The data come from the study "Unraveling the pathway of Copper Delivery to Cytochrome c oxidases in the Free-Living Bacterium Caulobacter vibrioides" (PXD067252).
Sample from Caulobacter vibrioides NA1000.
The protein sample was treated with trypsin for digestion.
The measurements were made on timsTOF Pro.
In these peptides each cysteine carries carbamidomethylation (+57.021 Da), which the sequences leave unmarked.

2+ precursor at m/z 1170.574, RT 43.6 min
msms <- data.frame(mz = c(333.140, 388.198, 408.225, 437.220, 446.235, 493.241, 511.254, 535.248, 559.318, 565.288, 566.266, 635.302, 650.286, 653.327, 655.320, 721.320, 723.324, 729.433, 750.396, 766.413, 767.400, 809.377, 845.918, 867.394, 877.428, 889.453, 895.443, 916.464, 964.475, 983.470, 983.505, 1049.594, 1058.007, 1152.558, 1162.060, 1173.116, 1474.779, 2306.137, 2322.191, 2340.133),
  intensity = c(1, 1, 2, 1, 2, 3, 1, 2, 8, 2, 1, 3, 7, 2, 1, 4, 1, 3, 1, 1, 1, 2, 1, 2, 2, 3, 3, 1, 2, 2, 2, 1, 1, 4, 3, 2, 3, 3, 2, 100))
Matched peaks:
  446.24 y4
  559.32 y5
  729.43 y7
  889.45 y8
  511.25 b6
  653.33 b8
  766.41 b9
  895.44 b10
  493.24 b6-H2O
  877.43 b10-H2O
  964.48 b11-H2O
  1162.06 prec-NH3^2
  2340.13 prec
Leading candidate: EPGAVGAALESPDAWCGIIVDGR (90%)
Chemical formula: C101H158N28O34S | Calculated monoisotopic mass: 2339.1216 Da | Share of listed intensity explained: 71% | Protein: N-acetylglucosamine-6-phosphate deacetylase (CCNA_00452, A0A0H3C4P8)